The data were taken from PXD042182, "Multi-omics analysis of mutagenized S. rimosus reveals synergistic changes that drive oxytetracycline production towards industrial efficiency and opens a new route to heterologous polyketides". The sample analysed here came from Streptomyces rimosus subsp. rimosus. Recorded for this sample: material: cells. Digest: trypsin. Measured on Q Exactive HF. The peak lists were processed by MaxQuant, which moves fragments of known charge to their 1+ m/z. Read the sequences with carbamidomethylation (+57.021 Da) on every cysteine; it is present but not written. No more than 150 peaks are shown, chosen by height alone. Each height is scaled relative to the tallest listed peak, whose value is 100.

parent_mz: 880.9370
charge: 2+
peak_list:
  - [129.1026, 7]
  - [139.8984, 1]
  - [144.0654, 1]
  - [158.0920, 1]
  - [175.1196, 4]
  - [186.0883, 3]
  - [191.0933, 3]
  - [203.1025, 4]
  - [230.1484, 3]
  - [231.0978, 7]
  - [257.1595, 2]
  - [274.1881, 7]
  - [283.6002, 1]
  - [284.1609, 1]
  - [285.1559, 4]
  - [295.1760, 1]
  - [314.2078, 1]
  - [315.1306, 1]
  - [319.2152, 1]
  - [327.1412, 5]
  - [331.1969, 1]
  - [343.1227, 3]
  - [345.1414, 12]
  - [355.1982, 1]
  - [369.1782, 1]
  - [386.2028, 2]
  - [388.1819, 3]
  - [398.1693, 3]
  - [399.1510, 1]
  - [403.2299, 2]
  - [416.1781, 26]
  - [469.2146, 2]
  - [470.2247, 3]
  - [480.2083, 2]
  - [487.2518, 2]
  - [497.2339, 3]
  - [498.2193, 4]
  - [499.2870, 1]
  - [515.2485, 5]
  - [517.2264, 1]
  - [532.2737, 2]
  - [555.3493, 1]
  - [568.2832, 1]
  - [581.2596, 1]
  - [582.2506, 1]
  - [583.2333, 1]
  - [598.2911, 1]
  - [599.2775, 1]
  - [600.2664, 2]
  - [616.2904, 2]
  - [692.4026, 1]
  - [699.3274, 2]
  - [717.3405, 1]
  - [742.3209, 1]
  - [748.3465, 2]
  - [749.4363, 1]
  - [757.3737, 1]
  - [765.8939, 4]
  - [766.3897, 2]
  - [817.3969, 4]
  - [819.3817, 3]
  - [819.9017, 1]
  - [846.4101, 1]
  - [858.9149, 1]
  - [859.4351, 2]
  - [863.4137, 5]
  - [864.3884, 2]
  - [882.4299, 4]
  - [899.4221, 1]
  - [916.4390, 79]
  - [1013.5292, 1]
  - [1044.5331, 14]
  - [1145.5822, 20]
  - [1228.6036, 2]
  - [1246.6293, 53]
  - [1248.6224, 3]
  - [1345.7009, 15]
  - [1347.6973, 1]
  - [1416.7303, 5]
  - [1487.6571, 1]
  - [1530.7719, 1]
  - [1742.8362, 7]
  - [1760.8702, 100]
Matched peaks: y1 (175.12), y2 (274.19), y3 (403.23), y4 (532.27), y6 (748.35), y7 (819.38), y8 (916.44), y9 (1044.53), y10 (1145.58), y11 (1246.63), y12 (1345.70), y13 (1416.73), y14 (1530.77), y14 2+ (765.89), b2 (231.10), b3 (345.14), b4 (416.18), b5 (515.25), b6 (616.29), b7 (717.34), b10 (1013.53), y1-NH3 (158.09), y2-NH3 (257.16), y3-NH3 (386.20), y14-NH3 2+ (757.37), b4-H2O (398.17), b4-NH3 (399.15), b5-H2O (497.23), b5-NH3 (498.22), b7-H2O (699.33), a2 (203.10), a4 (388.18), a5 (487.25), p (1760.87), int. NA (186.09), int. TK (230.15), int. NAV (285.16), int. ENA (315.13), int. TTK (331.20), y14 2+ isotope (766.39)
Likeliest peptide: TENAVTTKPASEEEVR - very high, 99%
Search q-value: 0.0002
Observed mass: 1759.859 Da